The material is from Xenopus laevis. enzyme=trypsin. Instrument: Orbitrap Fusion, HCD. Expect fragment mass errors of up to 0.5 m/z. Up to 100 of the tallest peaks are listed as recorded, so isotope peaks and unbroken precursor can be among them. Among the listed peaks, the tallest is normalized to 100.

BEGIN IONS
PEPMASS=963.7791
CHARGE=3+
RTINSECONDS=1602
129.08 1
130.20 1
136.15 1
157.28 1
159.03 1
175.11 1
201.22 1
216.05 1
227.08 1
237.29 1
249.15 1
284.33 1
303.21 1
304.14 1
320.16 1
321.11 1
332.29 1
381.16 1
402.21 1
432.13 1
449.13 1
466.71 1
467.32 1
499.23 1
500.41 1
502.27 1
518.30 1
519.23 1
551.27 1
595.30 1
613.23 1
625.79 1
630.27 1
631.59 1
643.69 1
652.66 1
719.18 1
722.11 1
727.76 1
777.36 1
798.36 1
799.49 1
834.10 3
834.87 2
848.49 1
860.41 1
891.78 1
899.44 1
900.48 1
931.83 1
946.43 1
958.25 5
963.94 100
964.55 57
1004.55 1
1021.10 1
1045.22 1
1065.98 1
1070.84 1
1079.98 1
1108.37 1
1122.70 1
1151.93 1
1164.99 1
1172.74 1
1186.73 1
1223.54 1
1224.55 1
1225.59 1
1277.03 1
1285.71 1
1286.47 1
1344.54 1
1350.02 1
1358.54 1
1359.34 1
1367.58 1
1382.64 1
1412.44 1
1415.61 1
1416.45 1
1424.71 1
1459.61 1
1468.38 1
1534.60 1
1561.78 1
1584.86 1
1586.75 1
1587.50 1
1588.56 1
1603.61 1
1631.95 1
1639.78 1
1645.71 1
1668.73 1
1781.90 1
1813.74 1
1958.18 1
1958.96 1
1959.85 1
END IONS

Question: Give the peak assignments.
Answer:
175.11 → y1 +R
303.21 → y2 +Q
518.30 → y4 +QS
402.21 → y6 2+ +RE
466.71 → y7 2+ +E
595.30 → y9 2+ +QE
652.66 → y10 2+ +N
798.36 → y12 2+ +YE
891.78 → y14 2+ +DA
1021.10 → y17 2+ +ATS
1164.99 → y20 2+ +LSS
320.16 → b2 +YR
449.13 → b3 +E
1108.37 → b10
1223.54 → b11 +D
1586.75 → b14 +AYE
1186.73 → b20 2+
1358.54 → b23 2+ +QSQ
630.27 → y5-NH3
1415.61 → y11-NH3
432.13 → b3-NH3
1004.55 → b9-NH3
136.15 → imm Y
1224.55 → b11 isotope
1416.45 → y11-NH3 isotope

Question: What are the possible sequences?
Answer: YREILSSATSDAYENQEEREQSQR (0.99)